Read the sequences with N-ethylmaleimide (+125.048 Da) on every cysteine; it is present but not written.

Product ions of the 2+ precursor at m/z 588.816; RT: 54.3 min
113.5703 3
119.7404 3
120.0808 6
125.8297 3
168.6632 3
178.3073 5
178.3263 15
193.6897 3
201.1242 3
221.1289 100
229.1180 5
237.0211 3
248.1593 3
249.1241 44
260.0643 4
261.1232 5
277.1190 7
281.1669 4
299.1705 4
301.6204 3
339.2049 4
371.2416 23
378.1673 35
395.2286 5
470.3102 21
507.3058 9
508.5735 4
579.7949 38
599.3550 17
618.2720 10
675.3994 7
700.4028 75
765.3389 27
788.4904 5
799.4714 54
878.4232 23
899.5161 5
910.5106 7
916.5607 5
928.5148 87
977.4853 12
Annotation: 371.2416: y_3 +PVR, 470.3102: y_4 +V, 599.3550: y_5 +E, 700.4028: y_6 +T, 799.4714: y_7 +V, 928.5148: y_8 +E, 249.1241: b_2 +TF, 378.1673: b_3 +E, 910.5106: y_8-H2O, 221.1289: a_2, 201.1242: int(VT), 229.1180: int(EV), 277.1190: int(FE), 120.0808: imm(F)
First choice: TFEVTEVPVR, near certain
Modifications: none
Molecular formula: C53H85N13O17
Theoretical neutral mass: 1175.6186 Da
Share of listed intensity explained: 69%
Backbone bonds with an ion: 6 of 9
Precursor neutral mass: 1175.617 Da
Order taken from the database: T1-F2, P8-R10

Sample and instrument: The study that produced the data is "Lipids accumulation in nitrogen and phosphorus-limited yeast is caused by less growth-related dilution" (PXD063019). Species listed for the study: Yarrowia lipolytica and Rhodotorula toruloides. Conditions of this sample: strain: IFO0880; material: cells; method: label-free data-dependent acquisition, Orbitrap Fusion Lumos. Digestion enzyme: trypsin. Fragmentation | HCD.